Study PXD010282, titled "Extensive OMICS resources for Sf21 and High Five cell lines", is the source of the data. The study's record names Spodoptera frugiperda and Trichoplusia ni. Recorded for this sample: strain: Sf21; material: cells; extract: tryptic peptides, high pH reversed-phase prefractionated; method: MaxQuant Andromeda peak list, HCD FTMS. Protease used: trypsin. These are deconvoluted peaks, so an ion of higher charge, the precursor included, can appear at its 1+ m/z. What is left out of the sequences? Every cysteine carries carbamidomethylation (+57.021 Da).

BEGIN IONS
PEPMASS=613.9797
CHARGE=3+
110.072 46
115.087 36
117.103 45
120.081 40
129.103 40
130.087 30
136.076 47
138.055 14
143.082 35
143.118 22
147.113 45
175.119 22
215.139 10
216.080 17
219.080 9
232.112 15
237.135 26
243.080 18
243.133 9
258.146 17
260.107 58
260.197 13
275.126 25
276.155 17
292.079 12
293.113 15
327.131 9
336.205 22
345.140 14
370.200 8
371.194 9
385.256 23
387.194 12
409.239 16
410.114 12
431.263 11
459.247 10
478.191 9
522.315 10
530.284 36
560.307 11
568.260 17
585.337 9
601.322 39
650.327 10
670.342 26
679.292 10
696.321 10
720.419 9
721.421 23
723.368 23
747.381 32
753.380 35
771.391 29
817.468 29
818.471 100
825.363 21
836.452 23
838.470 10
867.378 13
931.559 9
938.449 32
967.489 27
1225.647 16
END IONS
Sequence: HHLAAASTILEQYEEK
Est. probability: 0.99
Could also be: none
Molecular formula: C81H126N22O27
Theoretical neutral mass: 1838.9163 Da
Precursor error: +0.5 ppm
Intensity explained: 36%
Cleavages seen: 10 of 15
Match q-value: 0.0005
Order not shown by the fragments: L3-A4, S7-I9, Y13-E14
Ions assigned: 147.113 y1+ +K, 276.155 y2+ +E, 568.260 y4+ +YE, 696.321 y5+ +Q, 825.363 y6+ +E, 938.449 y7+ +L, 275.126 b2+ +HH, 459.247 b4+ +LA, 530.284 b5+ +A, 601.322 b6+ +A, 129.103 y1-H2O+, 130.087 y1-NH3+, 258.146 y2-H2O+, 679.292 y5-NH3+, 370.200 b3-H2O+, 670.342 b7-H2O+, 771.391 b8-H2O+, 371.194 internal LEQ, 110.072 Imm-H, 136.076 Imm-Y